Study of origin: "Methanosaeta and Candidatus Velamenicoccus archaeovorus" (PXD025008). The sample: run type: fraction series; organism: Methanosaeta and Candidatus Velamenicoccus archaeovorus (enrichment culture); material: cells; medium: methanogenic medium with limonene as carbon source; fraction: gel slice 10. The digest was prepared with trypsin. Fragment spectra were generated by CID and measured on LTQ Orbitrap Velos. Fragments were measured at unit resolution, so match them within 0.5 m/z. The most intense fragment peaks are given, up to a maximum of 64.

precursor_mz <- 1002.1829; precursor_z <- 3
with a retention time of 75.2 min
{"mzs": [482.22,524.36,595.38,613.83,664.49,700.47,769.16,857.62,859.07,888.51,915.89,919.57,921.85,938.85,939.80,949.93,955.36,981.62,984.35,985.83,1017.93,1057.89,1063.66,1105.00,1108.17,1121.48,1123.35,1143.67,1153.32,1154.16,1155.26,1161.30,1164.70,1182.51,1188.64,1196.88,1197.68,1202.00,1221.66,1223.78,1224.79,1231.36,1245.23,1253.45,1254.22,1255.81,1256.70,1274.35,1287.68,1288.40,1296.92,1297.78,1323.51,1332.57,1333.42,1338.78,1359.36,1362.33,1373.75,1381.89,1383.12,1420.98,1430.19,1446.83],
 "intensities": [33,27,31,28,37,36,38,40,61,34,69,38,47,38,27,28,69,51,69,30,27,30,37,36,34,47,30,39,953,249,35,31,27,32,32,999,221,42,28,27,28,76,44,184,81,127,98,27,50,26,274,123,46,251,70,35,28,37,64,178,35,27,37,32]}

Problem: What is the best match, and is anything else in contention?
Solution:
- IEVASLSPWLAQTVADM(+15.99)LTEGFQEKPK: 0.99

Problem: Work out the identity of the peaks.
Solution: 1063.66 is y9; 919.57 is y16^2; 1153.32 is y20^2; 1196.88 is y21^2; 1253.45 is y22^2; 1296.92 is y23^2; 1332.57 is y24^2; 1381.89 is y25^2; 700.47 is b7; 595.38 is b6-18

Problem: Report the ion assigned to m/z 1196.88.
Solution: The ion at m/z 1196.88 is y21^2, corresponding to the last 21 residues (SPWLAQTVADMLTEGFQEKPK), charge 2+.

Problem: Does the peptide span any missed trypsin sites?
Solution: No, none.

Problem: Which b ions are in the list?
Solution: b7.

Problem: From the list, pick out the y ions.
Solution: y9, y16, y20, y21, y22, y23, y24 and y25.